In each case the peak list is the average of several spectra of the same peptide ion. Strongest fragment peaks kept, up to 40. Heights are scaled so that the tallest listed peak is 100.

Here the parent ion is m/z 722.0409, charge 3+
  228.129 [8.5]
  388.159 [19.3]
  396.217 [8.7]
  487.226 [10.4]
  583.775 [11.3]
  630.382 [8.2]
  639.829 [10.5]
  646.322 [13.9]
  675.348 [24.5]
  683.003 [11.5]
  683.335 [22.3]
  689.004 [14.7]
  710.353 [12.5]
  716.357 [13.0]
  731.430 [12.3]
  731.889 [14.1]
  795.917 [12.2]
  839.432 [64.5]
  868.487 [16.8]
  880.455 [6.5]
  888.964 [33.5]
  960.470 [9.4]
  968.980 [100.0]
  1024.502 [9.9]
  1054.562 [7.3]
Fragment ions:
y6	630.38
y7 +T	731.43
y8 +H	868.49
y9 +W	1054.56
y11 2+ +SH	639.83
y12 2+ +A	675.35
y13 2+ +I	731.89
y14 2+ +Q	795.92
y15 2+ +S	839.43
y16 2+ +V	888.96
y17 2+ +C(+57.02)	968.98
y17 3+	646.32
y18 3+ +Q	689.00
b2 +VQ	228.13
b3 +C(+57.02)	388.16
b4 +V	487.23
y16-NH3 2+	880.46
y17-NH3 2+	960.47
y18-NH3 2+	1024.50
prec-NH3 3+	716.36
Best candidate: VQC(+57.02)VSQIASHWHTAAVTLR
Confidence in the match: 99%
Elemental formula: C94H150N30O27S
Residues whose order the peaks leave open: S9-H10, A14-R19

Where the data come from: Organism of origin: Zea mays. Ion dissociation was performed by CID.